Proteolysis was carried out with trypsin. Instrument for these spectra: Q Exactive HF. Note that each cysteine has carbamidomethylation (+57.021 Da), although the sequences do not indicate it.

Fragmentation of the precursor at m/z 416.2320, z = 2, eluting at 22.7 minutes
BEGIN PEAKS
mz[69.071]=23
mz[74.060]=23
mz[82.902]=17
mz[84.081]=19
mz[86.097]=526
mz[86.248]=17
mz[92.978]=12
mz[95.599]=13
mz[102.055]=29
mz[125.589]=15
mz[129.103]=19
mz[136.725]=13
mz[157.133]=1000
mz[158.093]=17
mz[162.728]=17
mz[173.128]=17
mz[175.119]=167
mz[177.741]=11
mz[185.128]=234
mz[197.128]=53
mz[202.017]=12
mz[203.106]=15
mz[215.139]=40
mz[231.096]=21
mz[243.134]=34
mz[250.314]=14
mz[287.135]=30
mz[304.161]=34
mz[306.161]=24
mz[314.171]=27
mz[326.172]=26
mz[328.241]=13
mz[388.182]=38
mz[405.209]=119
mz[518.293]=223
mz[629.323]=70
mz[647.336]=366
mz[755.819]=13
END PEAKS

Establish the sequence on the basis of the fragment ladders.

Precursor (2+) at m/z 416.2320: neutral mass 830.449 Da.

The y-ion series, read from the C-terminus, with a start of 19.018 (water plus a proton):
y1 175.119: +156.101 = R
y2 304.161: +129.042 = E
y3 405.209: +101.048 = T
y4 518.293: +113.084 = L/I
y5 647.336: +129.043 = E
What is left from the last y ion to MH+: 184.12 = tentatively A + L/I, order unknown

Here is the b series, read from the N-terminus and starting from a proton (1.007):
b2 185.128: +184.121 = tentatively A + L/I, order unknown
b3 314.171: +129.043 = E

What the steps support is [184.121]ELTER; they leave the rest open. I and L are not distinguished.

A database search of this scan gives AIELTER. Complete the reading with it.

184.121 Da is AI, whose residues add up to 184.121.
Calculated mass 830.450 Da; observed 830.449 Da.

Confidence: 0.99
Assignments: 74.060 [imm. T]; 86.097 [imm. L/I]; 102.055 [imm. E]; 157.133 [a2]; 158.093 [y1-NH3]; 175.119 [y1]; 185.128 [b2]; 197.128 [int LT-H2O]; 215.139 [int LT]; 231.096 [int TE]; 243.134 [int IE]; 287.135 [y2-NH3]; 304.161 [y2]; 314.171 [b3]; 388.182 [y3-NH3]; 405.209 [y3]; 518.293 [y4]; 629.323 [y5-H2O]; 647.336 [y5]